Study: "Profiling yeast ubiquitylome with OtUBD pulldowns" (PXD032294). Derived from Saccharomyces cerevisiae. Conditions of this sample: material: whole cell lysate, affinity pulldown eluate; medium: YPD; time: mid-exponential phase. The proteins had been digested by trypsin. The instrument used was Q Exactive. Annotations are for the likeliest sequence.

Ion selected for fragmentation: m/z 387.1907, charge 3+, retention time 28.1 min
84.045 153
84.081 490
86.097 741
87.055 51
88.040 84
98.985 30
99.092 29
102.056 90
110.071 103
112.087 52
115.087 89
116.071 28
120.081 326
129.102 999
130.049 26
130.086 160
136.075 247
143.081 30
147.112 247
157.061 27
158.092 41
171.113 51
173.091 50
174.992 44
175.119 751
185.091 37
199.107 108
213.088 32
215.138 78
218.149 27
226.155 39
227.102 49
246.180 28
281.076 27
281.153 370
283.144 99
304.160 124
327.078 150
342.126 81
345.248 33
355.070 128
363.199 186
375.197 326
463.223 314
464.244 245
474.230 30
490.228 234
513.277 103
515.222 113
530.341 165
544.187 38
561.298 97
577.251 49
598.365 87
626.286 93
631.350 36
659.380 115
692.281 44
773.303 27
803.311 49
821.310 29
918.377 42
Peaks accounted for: 175.119 (y1), 304.160 (y2), 375.197 (y3), 490.228 (y4), 577.251 (y5), 692.281 (y6), 918.377 (y8), 158.092 (y1-NH3), 803.311 (y7-H2O), 515.222 (y9-NH3++), 342.126 (int. PED), 544.187 (int. PEDSD), 84.045 (imm(E-H2O)), 84.081 (imm(K-NH3)), 86.097 (imm(L/I)), 88.040 (imm(D)), 102.056 (imm(E)), 112.087 (imm(R-NH3))
Candidates: {"LKPEDSDAER": "99%"}
Mods: none; Formula: C47H78N14O20; Precursor mass error: -1.2 ppm; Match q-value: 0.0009; Source protein: Inhibitory regulator protein IRA2 (IRA2, P19158); Protein positions: 1786-1795; Taxon: Saccharomyces cerevisiae